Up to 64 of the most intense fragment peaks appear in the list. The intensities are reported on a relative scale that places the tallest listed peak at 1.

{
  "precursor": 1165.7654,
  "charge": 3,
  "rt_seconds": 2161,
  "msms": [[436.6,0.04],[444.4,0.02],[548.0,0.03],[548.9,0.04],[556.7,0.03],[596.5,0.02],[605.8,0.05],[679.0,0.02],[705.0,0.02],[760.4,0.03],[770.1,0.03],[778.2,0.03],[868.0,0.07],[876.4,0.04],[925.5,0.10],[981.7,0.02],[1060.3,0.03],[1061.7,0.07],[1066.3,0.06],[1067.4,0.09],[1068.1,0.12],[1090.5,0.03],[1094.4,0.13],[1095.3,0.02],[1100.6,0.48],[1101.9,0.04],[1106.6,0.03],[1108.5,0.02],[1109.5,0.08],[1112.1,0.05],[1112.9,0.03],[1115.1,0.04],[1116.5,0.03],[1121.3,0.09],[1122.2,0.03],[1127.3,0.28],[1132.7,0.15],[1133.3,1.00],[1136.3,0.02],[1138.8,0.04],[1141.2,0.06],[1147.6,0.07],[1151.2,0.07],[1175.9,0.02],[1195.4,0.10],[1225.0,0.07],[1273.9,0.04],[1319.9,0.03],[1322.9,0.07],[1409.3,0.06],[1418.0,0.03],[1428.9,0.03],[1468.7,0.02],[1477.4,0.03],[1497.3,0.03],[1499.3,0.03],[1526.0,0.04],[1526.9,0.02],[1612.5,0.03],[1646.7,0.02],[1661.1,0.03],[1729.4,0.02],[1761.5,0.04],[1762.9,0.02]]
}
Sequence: SNTTC[Carbamidomethyl]DGDKES[Phospho]EIEDVET[Phospho]DSGNS[Phospho]PEDLRR
Estimated confidence: low, 45%
Competing matches: SNTTC[Carbamidomethyl]DGDKES[Phospho]EIEDVET[Phospho]DS[Phospho]GNSPEDLRR [very low, 30%]; SNTTC[Carbamidomethyl]DGDKES[Phospho]EIEDVETDS[Phospho]GNS[Phospho]PEDLRR [very low, 10%]
The doubt is over which residue is modified.
Organism: Mus musculus
Explained peaks (first sequence): 444.4 is y(3) | 605.8 is y(10)^2 | 705.0 is y(12)-H3PO4^2 | 868.0 is y(14)^2 | 925.5 is y(15)^2 | 1094.4 is b(19)-H3PO4^2 | 1108.5 is b(10) | 1133.3 is p-H3PO4^3 | 1409.3 is y(23)^2 | 1477.4 is b(26)-H3PO4^2 | 1646.7 is b(14) | 1661.1 is b(28)^2 | 1761.5 is b(15)

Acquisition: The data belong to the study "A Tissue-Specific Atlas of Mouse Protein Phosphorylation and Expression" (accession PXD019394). Organism(s): Mus musculus. Recorded for this sample: run type: fraction series; material: testis; extract: phosphopeptides, SCX-IMAC enrichment; fraction: 12. Proteins were proteolysed with trypsin. The measurements used LTQ Orbitrap as the mass spectrometer and CID for fragmentation. Expect fragment mass errors of up to 0.5 m/z.